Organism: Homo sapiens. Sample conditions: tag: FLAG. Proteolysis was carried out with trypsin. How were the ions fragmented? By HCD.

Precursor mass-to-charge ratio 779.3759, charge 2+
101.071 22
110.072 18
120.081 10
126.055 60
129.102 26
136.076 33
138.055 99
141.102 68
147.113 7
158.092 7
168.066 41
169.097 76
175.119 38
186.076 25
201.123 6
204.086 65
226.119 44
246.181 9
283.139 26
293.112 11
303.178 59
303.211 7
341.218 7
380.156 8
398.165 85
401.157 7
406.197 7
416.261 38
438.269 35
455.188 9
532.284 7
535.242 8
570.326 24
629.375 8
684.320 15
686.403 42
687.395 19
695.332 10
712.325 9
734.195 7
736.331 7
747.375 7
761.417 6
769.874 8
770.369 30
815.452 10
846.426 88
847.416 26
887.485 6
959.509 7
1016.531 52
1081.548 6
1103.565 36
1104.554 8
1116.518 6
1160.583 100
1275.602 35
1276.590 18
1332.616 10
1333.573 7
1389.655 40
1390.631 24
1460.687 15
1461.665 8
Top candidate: PAGGN[+0.9840]GSGLC[+57.0215]GGGVLGAR - high, 99%
Modified residues: deamidation on N5 and carbamidomethylation on C10
Molecular formula: C62H104N22O23S
Bond coverage: 14 of 17
Order taken from the database: G12-V14, G16-A17
Peak labels:
141.102,a2
158.092,y1-NH3
169.097,b2
175.119,y1
226.119,b3
283.139,b4
303.178,y3
341.218,int. VLGA
380.156,b5-H2O
398.165,b5
416.261,y4
455.188,b6
629.375,y7
686.403,y8
695.332,y16(2+)
712.325,b9
770.369,precursor-H2O(2+)
846.426,y9
959.509,y10
1016.531,y11
1103.565,y12
1160.583,y13
1275.602,y14
1389.655,y16
1460.687,y17